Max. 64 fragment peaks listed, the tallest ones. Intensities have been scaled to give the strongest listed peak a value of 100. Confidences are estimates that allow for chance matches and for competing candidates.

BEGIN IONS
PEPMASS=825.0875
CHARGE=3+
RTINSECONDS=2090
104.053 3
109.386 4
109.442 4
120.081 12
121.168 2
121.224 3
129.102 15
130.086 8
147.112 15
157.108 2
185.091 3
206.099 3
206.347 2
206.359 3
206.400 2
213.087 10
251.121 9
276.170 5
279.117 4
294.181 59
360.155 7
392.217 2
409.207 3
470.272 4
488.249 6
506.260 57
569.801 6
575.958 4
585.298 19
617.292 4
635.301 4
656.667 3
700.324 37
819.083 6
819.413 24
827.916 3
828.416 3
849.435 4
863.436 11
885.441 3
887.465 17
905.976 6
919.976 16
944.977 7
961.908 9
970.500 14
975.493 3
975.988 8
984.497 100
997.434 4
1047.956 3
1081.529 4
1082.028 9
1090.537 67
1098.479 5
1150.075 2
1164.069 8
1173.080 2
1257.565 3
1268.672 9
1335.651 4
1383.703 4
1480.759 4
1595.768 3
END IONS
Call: RIAEDDGKPRPAFSNALEPDFK
Match confidence: almost certain
Alternatives: none found
Modified residues: none
Chemical formula: C109H169N31O35
Matched intensity: 79%
Protein: Dystroglycan 1 (DAG1, Q14118)
Location: 680-701
Observed mass: 2472.241 Da
Order not fixed by the main ion series: R1-E4, G7-K8, P9-R10, P11-N15
Fragment assignments: imm(F) at 120.081 | y1-H2O at 129.102 | y1-NH3 at 130.086 | y1 at 147.112 | internal PD-CO at 185.091 | internal PD at 213.087 | y2-H2O at 276.170 | y2 at 294.181 | internal PDF at 360.155 | y3 at 409.207 | b4 at 470.272 | y4-H2O at 488.249 | y4 at 506.260 | b10²⁺ at 569.801 | b5 at 585.298 | y5-H2O at 617.292 | y5 at 635.301 | b6 at 700.324 | parent-H2O³⁺ at 819.083 | b15²⁺ at 827.916 | b15²⁺ 13C at 828.416 | b16²⁺ at 863.436 | b8 at 885.441 | y16²⁺ at 887.465 | b17²⁺ at 919.976 | y17²⁺ at 944.977 | b18-H2O²⁺ at 975.493 | b18-NH3²⁺ at 975.988 | b18²⁺ at 984.497 | b20-H2O²⁺ at 1081.529 | b20-NH3²⁺ at 1082.028 | b20²⁺ at 1090.537 | y21-H2O²⁺ at 1150.075 | b21²⁺ at 1164.069 | y12 at 1335.651

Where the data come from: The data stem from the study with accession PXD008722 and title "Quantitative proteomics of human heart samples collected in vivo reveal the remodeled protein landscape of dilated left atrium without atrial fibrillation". Taxon: Homo sapiens. Conditions of this sample: material: right atrium biopsy; clinical group: mitral valve regurgitation; fraction: 9. Proteins were proteolysed with trypsin. Instrument and fragmentation method: Q Exactive, HCD.